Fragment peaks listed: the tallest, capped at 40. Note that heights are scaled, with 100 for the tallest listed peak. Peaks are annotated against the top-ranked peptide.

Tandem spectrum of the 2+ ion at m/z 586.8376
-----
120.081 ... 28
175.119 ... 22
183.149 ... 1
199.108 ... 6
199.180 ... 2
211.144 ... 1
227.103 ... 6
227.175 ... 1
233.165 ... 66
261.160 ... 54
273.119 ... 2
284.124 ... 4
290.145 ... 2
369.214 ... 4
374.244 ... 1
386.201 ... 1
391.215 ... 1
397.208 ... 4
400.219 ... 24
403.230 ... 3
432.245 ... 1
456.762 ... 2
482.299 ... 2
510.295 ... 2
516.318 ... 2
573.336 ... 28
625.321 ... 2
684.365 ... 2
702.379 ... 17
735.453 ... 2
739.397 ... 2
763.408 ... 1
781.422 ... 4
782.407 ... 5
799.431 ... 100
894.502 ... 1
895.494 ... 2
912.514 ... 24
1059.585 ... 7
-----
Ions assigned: y1 +R = 175.119 | y2 +D = 290.145 | y3 +L = 403.230 | y4 +L = 516.318 | y5 +G = 573.336 | y6 +E = 702.379 | y7 +P = 799.431 | y7++ = 400.219 | y8 +L = 912.514 | y8++ = 456.762 | y9 +F = 1059.585 | b2 +IF = 261.160 | b3 +L = 374.244 | y2-NH3 = 273.119 | y3-NH3 = 386.201 | y6-H2O = 684.365 | y7-H2O = 781.422 | y7-NH3 = 782.407 | y7-H2O++ = 391.215 | y8-H2O = 894.502 | y8-NH3 = 895.494 | a2 = 233.165 | internal-LP-CO = 183.149 | internal-PE-CO = 199.108 | internal-LL-CO = 199.180 | internal-LP = 211.144 | internal-PE = 227.103 | internal-LL = 227.175 | internal-PEG = 284.124 | internal-LPEG = 397.208 | internal-PEGLL = 510.295 | internal-PEGLLD = 625.321 | Imm-F = 120.081
Sequence: IFLPEGLLDR
P(correct): 99%
Also possible: -
Modified residues: none
Chemical formula: C55H89N13O15
Calculated mass: 1171.6601 Da
Precursor mass error: +0.5 ppm
Explained intensity: 97%
Cleavages seen: 9 of 9
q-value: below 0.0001
Stretches of unproven order: none

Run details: This sample is of Solanum lycopersicum origin. Recorded for this sample: strain: Micro-Tom; material: stamens from 10 mm floral buds. The proteins were cleaved with trypsin. The mass spectrometer was Q Exactive.